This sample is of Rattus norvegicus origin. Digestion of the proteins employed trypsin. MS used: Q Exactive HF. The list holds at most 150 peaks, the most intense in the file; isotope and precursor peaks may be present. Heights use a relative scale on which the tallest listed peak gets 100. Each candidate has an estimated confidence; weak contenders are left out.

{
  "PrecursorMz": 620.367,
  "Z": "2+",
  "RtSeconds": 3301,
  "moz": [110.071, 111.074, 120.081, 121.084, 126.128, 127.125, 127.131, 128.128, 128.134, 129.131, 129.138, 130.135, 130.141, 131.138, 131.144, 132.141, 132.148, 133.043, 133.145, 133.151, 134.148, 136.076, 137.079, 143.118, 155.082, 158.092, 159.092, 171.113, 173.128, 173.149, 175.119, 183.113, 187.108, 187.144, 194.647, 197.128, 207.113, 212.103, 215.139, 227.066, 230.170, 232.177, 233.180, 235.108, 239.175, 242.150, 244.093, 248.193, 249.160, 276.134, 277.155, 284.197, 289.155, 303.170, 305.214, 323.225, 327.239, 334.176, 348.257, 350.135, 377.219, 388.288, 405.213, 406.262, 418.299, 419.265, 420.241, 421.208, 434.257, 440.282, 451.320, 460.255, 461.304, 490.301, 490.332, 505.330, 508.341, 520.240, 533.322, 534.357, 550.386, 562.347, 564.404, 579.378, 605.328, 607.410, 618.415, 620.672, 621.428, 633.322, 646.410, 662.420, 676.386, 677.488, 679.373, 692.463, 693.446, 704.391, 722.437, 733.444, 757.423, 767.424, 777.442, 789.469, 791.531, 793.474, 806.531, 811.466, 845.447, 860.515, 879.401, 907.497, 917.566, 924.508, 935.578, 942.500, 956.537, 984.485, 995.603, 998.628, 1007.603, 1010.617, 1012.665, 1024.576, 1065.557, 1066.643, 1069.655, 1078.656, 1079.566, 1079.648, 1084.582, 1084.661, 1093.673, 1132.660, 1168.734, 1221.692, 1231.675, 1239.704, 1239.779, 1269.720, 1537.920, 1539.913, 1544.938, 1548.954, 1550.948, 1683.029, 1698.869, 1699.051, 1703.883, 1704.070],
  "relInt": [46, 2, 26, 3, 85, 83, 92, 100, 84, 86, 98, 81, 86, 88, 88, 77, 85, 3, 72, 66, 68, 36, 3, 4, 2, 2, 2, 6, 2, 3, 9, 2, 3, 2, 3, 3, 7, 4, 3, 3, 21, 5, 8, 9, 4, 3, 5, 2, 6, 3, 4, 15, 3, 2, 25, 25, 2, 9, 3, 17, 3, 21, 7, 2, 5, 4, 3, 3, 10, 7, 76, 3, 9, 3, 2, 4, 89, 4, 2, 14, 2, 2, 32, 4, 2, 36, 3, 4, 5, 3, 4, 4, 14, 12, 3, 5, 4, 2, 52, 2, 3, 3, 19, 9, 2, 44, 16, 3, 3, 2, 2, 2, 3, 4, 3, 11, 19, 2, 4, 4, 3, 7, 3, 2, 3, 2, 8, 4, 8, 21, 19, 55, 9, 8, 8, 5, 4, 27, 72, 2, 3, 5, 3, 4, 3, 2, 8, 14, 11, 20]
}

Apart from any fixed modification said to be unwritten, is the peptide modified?
Yes, namely a TMTpro tag on K9.

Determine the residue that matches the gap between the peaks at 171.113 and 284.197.
Peak-to-peak difference 113.084; matches leucine or isoleucine (L/I), residue mass 113.084.

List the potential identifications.
LGIYADVGK(tmtpro), probability 99%

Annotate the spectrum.
y1 451.320, y2 508.341, y3 607.410, y4 722.437, y5 793.474, y6 956.537, b2 171.113, b3 284.197, b6 633.322, y2-H2O 490.332, a2 143.118, a6 605.328, internal GIY 334.176, internal YAD 350.135, internal GIYA 405.213, immonium Y 136.076, cleaved tag 305.214, reporter ion 126.128, reporter ion 127.125, reporter ion 127.131, reporter ion 128.128, reporter ion 128.134, reporter ion 129.131, reporter ion 129.138, reporter ion 130.135, reporter ion 130.141, reporter ion 131.138, reporter ion 131.144, reporter ion 132.141, reporter ion 132.148, reporter ion 133.145, reporter ion 133.151, reporter ion 134.148, immonium Y isotope 137.079